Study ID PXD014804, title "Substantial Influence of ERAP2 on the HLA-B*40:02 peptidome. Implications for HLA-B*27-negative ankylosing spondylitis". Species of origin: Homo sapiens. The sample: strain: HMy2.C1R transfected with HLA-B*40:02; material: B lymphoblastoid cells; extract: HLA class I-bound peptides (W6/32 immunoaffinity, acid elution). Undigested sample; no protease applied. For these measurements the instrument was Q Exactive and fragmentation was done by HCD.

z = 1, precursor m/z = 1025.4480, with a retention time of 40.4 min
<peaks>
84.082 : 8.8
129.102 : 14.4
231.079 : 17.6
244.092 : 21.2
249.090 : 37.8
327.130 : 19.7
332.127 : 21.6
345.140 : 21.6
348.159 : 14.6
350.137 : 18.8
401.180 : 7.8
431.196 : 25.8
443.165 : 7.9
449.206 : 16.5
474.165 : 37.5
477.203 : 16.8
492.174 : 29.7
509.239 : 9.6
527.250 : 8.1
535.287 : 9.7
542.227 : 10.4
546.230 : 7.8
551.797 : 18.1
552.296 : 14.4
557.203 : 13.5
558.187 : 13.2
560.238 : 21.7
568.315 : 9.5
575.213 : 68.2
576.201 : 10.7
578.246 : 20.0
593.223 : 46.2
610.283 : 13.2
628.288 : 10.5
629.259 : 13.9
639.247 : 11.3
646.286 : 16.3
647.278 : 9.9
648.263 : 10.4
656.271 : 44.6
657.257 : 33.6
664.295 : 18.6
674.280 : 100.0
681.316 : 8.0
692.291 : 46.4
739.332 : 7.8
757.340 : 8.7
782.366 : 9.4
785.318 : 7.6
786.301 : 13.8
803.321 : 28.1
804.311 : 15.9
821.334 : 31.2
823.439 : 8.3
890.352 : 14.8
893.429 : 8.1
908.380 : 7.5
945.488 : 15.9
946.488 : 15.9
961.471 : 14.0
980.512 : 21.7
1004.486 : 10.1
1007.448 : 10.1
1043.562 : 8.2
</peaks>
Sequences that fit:
- NETM[Oxidation]TVESV	0.99
Mods: oxidation on M4
Molecular formula: C40H68N10O19S
Calculated monoisotopic mass: 1024.4383 Da
Precursor mass error: +2.4 ppm
Share of listed intensity explained: 54%
Organism: Homo sapiens
Peak labels:
<peaks>
84.082 : 8.8 [none]
129.102 : 14.4 [none]
231.079 : 17.6 [int TM[Oxidation]-H2O]
244.092 : 21.2 [b2]
249.090 : 37.8 [int TM[Oxidation]]
327.130 : 19.7 [none]
332.127 : 21.6 [int TM[Oxidation]T-H2O]
345.140 : 21.6 [b3]
348.159 : 14.6 [int M[Oxidation]TV]
350.137 : 18.8 [int TM[Oxidation]T]
401.180 : 7.8 [none]
431.196 : 25.8 [none]
443.165 : 7.9 [none]
449.206 : 16.5 [int TM[Oxidation]TV]
474.165 : 37.5 [b4-H2O]
477.203 : 16.8 [int M[Oxidation]TVE]
492.174 : 29.7 [b4]
509.239 : 9.6 [none]
527.250 : 8.1 [none]
535.287 : 9.7 [none]
542.227 : 10.4 [none]
546.230 : 7.8 [none]
551.797 : 18.1 [none]
552.296 : 14.4 [none]
557.203 : 13.5 [none]
558.187 : 13.2 [none]
560.238 : 21.7 [none]
568.315 : 9.5 [none]
575.213 : 68.2 [b5-H2O]
576.201 : 10.7 [b5-NH3]
578.246 : 20.0 [none]
593.223 : 46.2 [b5]
610.283 : 13.2 [none]
628.288 : 10.5 [none]
629.259 : 13.9 [none]
639.247 : 11.3 [none]
646.286 : 16.3 [none]
647.278 : 9.9 [none]
648.263 : 10.4 [none]
656.271 : 44.6 [none]
657.257 : 33.6 [none]
664.295 : 18.6 [a6]
674.280 : 100.0 [b6-H2O]
681.316 : 8.0 [y6]
692.291 : 46.4 [b6]
739.332 : 7.8 [none]
757.340 : 8.7 [b7-CH4SO]
782.366 : 9.4 [y7]
785.318 : 7.6 [none]
786.301 : 13.8 [none]
803.321 : 28.1 [b7-H2O]
804.311 : 15.9 [b7-NH3]
821.334 : 31.2 [b7]
823.439 : 8.3 [none]
890.352 : 14.8 [b8-H2O]
893.429 : 8.1 [none]
908.380 : 7.5 [none]
945.488 : 15.9 [none]
946.488 : 15.9 [none]
961.471 : 14.0 [none]
980.512 : 21.7 [none]
1004.486 : 10.1 [none]
1007.448 : 10.1 [none]
1043.562 : 8.2 [none]
</peaks>